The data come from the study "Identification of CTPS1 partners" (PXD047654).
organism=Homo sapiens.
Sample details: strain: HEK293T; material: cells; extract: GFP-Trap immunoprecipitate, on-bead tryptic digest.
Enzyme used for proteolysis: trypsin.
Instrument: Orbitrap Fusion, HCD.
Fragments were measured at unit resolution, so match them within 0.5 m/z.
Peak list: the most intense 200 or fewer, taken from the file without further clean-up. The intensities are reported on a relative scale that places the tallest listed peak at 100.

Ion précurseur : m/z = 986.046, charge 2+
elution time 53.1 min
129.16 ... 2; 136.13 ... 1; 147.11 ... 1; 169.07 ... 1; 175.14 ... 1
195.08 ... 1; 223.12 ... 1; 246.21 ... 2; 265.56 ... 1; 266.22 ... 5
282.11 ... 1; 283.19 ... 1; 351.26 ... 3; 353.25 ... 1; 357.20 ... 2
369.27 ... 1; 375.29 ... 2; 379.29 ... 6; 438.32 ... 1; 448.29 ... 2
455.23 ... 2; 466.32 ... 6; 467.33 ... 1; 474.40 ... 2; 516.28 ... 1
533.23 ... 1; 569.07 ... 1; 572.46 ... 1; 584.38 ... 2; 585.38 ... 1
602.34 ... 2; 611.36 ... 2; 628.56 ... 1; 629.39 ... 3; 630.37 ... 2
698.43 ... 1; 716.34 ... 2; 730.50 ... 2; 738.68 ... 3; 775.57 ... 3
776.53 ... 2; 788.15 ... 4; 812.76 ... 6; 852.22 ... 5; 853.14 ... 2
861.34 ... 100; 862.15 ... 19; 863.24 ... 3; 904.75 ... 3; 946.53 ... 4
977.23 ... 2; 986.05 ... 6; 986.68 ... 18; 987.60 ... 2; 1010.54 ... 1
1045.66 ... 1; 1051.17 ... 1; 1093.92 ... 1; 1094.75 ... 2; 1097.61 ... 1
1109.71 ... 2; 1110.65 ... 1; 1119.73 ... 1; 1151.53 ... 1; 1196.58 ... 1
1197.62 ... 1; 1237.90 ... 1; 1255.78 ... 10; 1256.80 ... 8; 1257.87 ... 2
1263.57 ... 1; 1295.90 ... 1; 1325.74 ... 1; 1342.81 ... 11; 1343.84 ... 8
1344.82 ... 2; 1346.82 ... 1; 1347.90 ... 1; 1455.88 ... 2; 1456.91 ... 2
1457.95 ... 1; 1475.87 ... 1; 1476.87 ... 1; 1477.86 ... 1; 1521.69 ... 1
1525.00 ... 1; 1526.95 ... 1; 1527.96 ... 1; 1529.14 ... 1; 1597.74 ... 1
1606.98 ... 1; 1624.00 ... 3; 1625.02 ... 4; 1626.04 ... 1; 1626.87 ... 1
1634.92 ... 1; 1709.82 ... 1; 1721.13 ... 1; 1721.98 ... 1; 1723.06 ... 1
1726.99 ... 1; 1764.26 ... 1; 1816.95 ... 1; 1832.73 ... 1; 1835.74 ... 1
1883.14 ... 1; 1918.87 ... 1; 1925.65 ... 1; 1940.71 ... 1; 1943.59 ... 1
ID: YSPPAISPLVSEKQVEVK - near certain, 99%
Mods: none; Formula: C90H147N21O28; Share of listed intensity explained: 54%; Bonds covered: 9 of 17; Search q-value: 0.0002; Protein match: Ubiquitin carboxyl-terminal hydrolase 10 (USP10, Q14694); Position in protein: 364-381; Protein's organism: Homo sapiens; Residues whose order the peaks leave open: P4-A5, P8-V10, S11-E12, K13-E16, V17-K18
Matched peaks:
- y2, 246.21
- b6, 629.39
- b6 13C, 630.37
- b7, 716.34
- y6, 730.50
- y15^2+, 812.76
- y16-H2O^2+, 852.22
- y16^2+, 861.34
- y17^2+, 904.75
- y8, 946.53
- precursor-H2O^2+, 977.23
- y11, 1255.78
- y11 13C, 1256.80
- y12, 1342.81
- y12 13C, 1343.84
- y13, 1455.88
- y13 13C, 1456.91
- y15, 1624.00
- y15 13C, 1625.02